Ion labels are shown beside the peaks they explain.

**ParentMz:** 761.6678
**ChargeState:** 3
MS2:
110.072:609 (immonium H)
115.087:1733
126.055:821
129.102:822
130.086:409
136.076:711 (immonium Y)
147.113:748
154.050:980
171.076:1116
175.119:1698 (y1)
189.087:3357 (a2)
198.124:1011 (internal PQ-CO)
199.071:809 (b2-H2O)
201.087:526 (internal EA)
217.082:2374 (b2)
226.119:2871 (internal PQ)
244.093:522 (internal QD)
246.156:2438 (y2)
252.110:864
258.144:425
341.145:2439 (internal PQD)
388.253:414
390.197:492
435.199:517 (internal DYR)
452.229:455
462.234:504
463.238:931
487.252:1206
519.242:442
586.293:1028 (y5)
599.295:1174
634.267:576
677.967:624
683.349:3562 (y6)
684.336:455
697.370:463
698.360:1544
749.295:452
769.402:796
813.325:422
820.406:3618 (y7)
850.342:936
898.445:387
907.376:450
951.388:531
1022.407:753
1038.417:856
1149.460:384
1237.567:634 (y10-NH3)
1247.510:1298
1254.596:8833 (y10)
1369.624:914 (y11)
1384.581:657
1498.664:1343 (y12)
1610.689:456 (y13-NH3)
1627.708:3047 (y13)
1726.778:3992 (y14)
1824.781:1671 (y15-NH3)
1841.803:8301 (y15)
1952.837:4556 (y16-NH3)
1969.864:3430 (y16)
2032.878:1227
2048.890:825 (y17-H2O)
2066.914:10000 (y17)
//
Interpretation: SEPQDVEEDYRDHPPNEAR [0.99]
Modifications: none
Elemental formula: C94H139N29O38
Mass error: -0.9 ppm
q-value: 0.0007
Observed mass: 2281.982 Da

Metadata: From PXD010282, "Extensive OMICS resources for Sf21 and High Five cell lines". Organisms in this study: Spodoptera frugiperda and Trichoplusia ni. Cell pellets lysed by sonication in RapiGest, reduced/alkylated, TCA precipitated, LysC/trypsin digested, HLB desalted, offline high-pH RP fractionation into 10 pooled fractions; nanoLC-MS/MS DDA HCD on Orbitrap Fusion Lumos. Recorded for this sample: strain: Sf21; material: cells; extract: tryptic peptides, high pH reversed-phase prefractionated; method: MaxQuant Andromeda peak list, HCD FTMS. The enzyme used for digestion was trypsin. Fragment peaks have been charge-reduced to 1+ wherever their charge could be determined.